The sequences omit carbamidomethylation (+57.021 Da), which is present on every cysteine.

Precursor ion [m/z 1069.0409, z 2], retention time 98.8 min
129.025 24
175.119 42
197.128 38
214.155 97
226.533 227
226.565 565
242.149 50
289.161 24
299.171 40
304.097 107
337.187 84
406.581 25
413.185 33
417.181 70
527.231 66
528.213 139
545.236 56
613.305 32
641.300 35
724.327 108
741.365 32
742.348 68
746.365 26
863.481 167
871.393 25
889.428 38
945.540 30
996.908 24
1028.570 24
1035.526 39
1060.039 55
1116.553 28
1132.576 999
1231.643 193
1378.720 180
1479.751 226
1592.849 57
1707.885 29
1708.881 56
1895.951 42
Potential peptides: {"QLGMDITFVPGDFNTLVNR": 0.99}
Elemental formula: C95H149N25O29S
Calculated monoisotopic mass: 2136.0674 Da
Precursor mass error: -0.1 ppm
Intensity explained: 71%
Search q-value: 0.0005
Protein match: Peptide/nickel transport system substrate-binding protein (SAMN02745226_00411, A0A1M7S0N2)
Species: Fervidobacterium gondwanense
Measured neutral mass: 2136.067 Da
Assignments: 175.119 is y1 +R; 289.161 is y2 +N; 863.481 is y7; 1035.526 is y9 +GD; 1132.576 is y10 +P; 1231.643 is y11 +V; 1378.720 is y12 +F; 1479.751 is y13 +T; 1592.849 is y14 +I; 1707.885 is y15 +D; 1895.951 is y17 +GM; 242.149 is b2 +QL; 299.171 is b3 +G; 545.236 is b5 +MD; 413.185 is b4-NH3; 527.231 is b5-H2O; 528.213 is b5-NH3; 641.300 is b6-NH3; 741.365 is b7-H2O; 742.348 is b7-NH3; 889.428 is b8-NH3; 214.155 is a2; 1060.039 is prec-H2O(2+); 197.128 is internal VP; 304.097 is internal GMD; 417.181 is internal LGMD; 1708.881 is y15 iso1

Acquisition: Sample: Fervidobacterium gondwanense DSM 13020. Recorded for this sample: strain: DSM 13020; genome: CP126501. Digestion enzyme: trypsin. The experiment used Orbitrap Exploris 480 as its mass spectrometer.